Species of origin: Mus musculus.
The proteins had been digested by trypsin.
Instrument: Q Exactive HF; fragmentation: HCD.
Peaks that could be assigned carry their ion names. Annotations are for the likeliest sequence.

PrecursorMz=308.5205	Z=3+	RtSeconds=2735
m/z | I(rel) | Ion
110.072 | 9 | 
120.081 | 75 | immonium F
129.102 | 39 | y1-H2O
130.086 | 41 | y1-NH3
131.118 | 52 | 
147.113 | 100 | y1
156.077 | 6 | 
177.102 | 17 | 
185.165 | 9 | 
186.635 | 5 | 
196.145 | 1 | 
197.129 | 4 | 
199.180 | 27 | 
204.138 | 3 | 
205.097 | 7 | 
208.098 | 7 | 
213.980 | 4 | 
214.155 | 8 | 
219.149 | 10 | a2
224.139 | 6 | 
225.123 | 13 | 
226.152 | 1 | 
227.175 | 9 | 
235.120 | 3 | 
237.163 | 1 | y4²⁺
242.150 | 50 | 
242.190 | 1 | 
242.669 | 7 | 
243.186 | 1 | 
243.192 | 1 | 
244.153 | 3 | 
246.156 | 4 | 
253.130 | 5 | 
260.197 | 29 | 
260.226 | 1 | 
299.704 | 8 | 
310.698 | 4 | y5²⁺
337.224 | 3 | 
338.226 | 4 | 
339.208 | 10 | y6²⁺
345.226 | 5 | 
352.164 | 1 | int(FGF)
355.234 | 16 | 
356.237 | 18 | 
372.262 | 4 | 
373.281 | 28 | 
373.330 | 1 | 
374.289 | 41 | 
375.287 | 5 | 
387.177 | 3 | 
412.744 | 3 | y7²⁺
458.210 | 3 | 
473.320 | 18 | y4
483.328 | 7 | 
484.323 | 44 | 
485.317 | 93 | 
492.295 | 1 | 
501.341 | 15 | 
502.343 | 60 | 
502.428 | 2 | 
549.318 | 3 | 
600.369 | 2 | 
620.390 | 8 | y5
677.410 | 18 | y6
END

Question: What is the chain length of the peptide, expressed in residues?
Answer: Length: 8 residues.

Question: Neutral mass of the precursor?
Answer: 922.540 Da, obtained as 3 × (m/z − 1.00728).

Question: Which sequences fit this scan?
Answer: VFGFVARK
Probability: 98%